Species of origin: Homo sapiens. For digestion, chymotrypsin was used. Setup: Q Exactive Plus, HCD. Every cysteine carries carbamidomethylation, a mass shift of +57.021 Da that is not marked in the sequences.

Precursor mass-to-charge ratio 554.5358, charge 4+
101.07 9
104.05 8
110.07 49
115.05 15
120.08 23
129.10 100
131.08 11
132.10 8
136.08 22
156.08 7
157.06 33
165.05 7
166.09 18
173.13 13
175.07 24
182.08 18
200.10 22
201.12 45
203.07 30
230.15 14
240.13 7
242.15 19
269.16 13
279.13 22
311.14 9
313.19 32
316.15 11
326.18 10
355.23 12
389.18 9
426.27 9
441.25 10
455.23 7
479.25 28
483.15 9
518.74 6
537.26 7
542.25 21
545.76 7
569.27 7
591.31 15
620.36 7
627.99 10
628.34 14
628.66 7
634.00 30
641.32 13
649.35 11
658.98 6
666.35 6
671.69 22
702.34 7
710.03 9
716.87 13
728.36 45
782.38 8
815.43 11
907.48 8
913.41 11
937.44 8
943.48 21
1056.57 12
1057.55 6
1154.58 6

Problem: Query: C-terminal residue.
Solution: Leucine or isoleucine (L/I).

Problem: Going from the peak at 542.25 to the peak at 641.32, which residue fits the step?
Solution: Difference 99.07, in line with valine (V) (residue mass 99.07).

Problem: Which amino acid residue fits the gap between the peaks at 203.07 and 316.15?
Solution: The gap equals 113.08 and corresponds to leucine or isoleucine (L/I), which has a residue mass of 113.08.

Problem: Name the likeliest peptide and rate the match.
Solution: SN[Deamidated]LQIRETSLDTKSVSEGHL (confidence 0.98)

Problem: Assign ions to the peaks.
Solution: y1+ = 132.10 | y2+ = 269.16 | y3+ = 326.18 | y4+ = 455.23 | y5+ = 542.25 | y6+ = 641.32 | y7+ = 728.36 | y9++ = 479.25 | y16+++ = 591.31 | y17+++ = 634.00 | y18+++ = 671.69 | y19+++ = 710.03 | b2+ = 203.07 | b3+ = 316.15 | b8+ = 943.48 | a2+ = 175.07 | int. LQI = 355.23 | imm. Q = 101.07 | imm. H = 110.07

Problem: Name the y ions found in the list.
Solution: y1, y2, y3, y4, y5, y6, y7, y9, y16, y17, y18 and y19.

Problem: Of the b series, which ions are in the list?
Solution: b2, b3 and b8.

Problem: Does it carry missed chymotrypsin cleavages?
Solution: No cut occurred after L3 and L10, so the count is 2.

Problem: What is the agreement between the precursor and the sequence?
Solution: The m/z calculates to 554.5355, so the error is +0.6 ppm.